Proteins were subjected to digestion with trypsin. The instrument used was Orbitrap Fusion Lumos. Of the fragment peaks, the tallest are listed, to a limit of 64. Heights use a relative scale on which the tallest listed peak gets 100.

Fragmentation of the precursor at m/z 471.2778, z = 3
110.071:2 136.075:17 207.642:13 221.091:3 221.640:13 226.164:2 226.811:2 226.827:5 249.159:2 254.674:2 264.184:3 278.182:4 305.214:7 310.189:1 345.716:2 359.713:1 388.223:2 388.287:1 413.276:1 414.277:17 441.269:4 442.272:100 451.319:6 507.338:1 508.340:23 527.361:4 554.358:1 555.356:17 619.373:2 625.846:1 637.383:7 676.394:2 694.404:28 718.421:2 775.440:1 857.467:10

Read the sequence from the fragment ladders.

Precursor (3+) at m/z 471.2778: neutral mass 1410.812 Da.

y-ion series, C-terminus onward, starting at 19.018 (water plus a proton):
y1 451.319: +432.301 = K(+304.21)
y2 508.340: +57.021 = G
y3 637.383: +129.043 = E
y4 694.404: +57.021 = G
y5 857.467: +163.063 = Y
The whole peptide (MH+) lies 554.35 above the last y ion, matching a gap, perhaps H + L/I, after taking off the terminal +304.21

b series from the N-terminal end, starting value H+ (1.007):
b1 442.272: +441.265 = H with the terminal +304.21
b2 555.356: +113.084 = L/I
b3 718.421: +163.065 = Y
b4 775.440: +57.019 = G
MH+ less water exceeds the last b ion by 618.37, corresponding to a gap, perhaps K(+304.21) + W

The sequence assigned to this spectrum is [+304.2071]-HIYGEGK[+304.2071], and its computed mass is 1410.812 Da. The steps do not tell L from I, so the letters chosen there are not shown by the ladders.

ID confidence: confident
Fragment annotation: 110.071 is Imm-H; 136.075 is Imm-Y; 221.091 is internal-YG; 221.640 is b1++; 226.164 is y1++; 254.674 is y2++; 278.182 is b2++; 305.214 is tag ion; 310.189 is y3-H2O++; 359.713 is b3++; 388.223 is b4++; 414.277 is a1; 442.272 is b1; 451.319 is y1; 508.340 is y2; 527.361 is a2; 555.356 is b2; 619.373 is y3-H2O; 637.383 is y3; 676.394 is y4-H2O; 694.404 is y4; 718.421 is b3; 775.440 is b4; 857.467 is y5